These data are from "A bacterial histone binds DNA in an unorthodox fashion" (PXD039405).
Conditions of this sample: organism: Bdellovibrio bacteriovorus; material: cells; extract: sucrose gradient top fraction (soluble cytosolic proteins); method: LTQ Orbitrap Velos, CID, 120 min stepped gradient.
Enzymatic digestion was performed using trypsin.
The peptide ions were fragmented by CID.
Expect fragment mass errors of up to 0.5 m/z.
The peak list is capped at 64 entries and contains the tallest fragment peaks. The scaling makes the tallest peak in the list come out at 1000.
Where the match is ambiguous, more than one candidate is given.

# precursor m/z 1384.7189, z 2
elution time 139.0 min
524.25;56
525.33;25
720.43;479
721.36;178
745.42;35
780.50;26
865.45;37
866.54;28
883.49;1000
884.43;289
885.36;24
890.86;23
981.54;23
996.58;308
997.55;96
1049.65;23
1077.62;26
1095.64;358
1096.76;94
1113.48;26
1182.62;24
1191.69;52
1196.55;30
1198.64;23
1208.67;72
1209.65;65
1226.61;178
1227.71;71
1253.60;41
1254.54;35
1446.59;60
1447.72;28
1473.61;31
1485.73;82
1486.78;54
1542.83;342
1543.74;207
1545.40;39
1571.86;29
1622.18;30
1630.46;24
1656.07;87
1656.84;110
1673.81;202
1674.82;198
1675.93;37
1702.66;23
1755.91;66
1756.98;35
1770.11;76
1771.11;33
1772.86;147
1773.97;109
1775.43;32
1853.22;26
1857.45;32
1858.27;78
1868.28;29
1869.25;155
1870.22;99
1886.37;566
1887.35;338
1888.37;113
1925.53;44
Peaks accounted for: 720.43 = y6; 883.49 = y7; 996.58 = y8; 1095.64 = y9; 1485.73 = y12; 1542.83 = y13; 1656.07 = y14; 1770.11 = y15; 1113.48 = b9; 1226.61 = b10; 1446.59 = b12; 1673.81 = b14; 1772.86 = b15; 865.45 = y7-H2O; 1077.62 = y9-H2O; 1191.69 = y10-NH3; 981.54 = b8-H2O; 1656.84 = b14-NH3; 1755.91 = b15-NH3; 1198.64 = a10; 721.36 = y6 M+1; 997.55 = y8 M+1; 1096.76 = y9 M+1; 1227.71 = b10 M+1; 1447.72 = b12 M+1; 1486.78 = y12 M+1; 1674.82 = b14 M+1; 1756.98 = b15-NH3 M+1; 1771.11 = y15 M+1; 1773.97 = b15 M+1
Possible identities:
* LYTYEELSNLGYNIVIYPVTTFR, probability 99%
Modified residues: none; Elemental formula: C131H194N28O38; Calculated monoisotopic mass: 2767.4109 Da; Intensity explained: 63%; Bonds covered: 9 of 22; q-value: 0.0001; From protein: Methylisocitrate lyase (B9G79_06765, A0A1Z3N732); Organism: Bdellovibrio bacteriovorus; Observed mass: 2767.423 Da; Stretches of unproven order: L1-S8, N13-I14, P18-R23